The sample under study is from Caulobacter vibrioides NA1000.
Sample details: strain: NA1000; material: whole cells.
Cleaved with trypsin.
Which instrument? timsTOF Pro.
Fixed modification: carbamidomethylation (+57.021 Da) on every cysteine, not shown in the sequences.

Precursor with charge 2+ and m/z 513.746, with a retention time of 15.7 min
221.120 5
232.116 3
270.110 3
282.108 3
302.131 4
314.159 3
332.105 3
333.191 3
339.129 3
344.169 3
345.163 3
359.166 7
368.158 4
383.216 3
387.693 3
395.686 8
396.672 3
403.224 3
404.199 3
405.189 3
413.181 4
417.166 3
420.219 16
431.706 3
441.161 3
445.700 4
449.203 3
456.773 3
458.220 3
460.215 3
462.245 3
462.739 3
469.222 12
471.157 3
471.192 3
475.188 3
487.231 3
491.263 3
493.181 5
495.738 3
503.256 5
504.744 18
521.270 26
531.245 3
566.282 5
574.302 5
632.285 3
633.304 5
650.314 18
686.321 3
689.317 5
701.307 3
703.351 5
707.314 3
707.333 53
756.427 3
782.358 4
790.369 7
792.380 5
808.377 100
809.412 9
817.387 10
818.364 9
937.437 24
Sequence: AFTGETSTGR
Reliability: 0.99
Mods: none
Formula: C42H67N13O17
Intensity explained: 62%
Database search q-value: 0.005
Species: Caulobacter vibrioides
Termini: one end was not made by the enzyme
Residues whose order the peaks leave open: A1-F2, T8-R10
Peak annotations:
221.120 5 unknown
232.116 3 unknown
270.110 3 unknown
282.108 3 unknown
302.131 4 unknown
314.159 3 unknown
332.105 3 unknown
333.191 3 y3
339.129 3 unknown
344.169 3 unknown
345.163 3 y7-H2O²⁺
359.166 7 b4-H2O
368.158 4 unknown
383.216 3 unknown
387.693 3 unknown
395.686 8 y8-H2O²⁺
396.672 3 unknown
403.224 3 unknown
404.199 3 unknown
405.189 3 unknown
413.181 4 unknown
417.166 3 unknown
420.219 16 y4
431.706 3 unknown
441.161 3 unknown
445.700 4 unknown
449.203 3 unknown
456.773 3 unknown
458.220 3 unknown
460.215 3 unknown
462.245 3 unknown
462.739 3 unknown
469.222 12 y9-H2O²⁺
471.157 3 unknown
471.192 3 unknown
475.188 3 unknown
487.231 3 unknown
491.263 3 unknown
493.181 5 unknown
495.738 3 unknown
503.256 5 y5-H2O
504.744 18 p-H2O²⁺
521.270 26 y5
531.245 3 unknown
566.282 5 unknown
574.302 5 unknown
632.285 3 unknown
633.304 5 unknown
650.314 18 y6
686.321 3 unknown
689.317 5 y7-H2O
701.307 3 unknown
703.351 5 unknown
707.314 3 unknown
707.333 53 y7
756.427 3 unknown
782.358 4 unknown
790.369 7 y8-H2O
792.380 5 unknown
808.377 100 y8
809.412 9 unknown
817.387 10 unknown
818.364 9 unknown
937.437 24 y9-H2O